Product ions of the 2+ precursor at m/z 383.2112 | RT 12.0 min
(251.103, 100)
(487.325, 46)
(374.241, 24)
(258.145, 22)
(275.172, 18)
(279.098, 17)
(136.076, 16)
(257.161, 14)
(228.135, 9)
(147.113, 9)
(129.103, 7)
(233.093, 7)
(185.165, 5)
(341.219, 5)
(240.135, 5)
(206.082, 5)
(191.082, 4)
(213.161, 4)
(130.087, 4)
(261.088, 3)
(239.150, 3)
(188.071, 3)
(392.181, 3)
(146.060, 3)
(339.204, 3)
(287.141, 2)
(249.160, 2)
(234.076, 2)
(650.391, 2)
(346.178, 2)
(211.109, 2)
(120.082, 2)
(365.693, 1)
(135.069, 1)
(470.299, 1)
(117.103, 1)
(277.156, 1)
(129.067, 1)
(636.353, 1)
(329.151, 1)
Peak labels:
129.103	y(1)-18
130.087	y(1)-17
136.076	imm(Y)
147.113	y(1)
185.165	int(LV-28)
213.161	int(LV)
228.135	int(VQ)
249.160	int(YL-28)
251.103	a(2)
257.161	y(2)-18
258.145	y(2)-17
261.088	b(2)-18
275.172	y(2)
277.156	int(YL)
279.098	b(2)
341.219	int(LVQ)
374.241	y(3)
392.181	b(3)
470.299	y(4)-17
487.325	y(4)
650.391	y(5)
Sequence: DYLVQK (prob. 65%); else DYIVQK (prob. 30%)
The I/L forms fit the peaks equally well.
Measured neutral mass: 764.408 Da

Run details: Sample: Homo sapiens. Proteins were cut into peptides with trypsin. Fragmentation technique: HCD.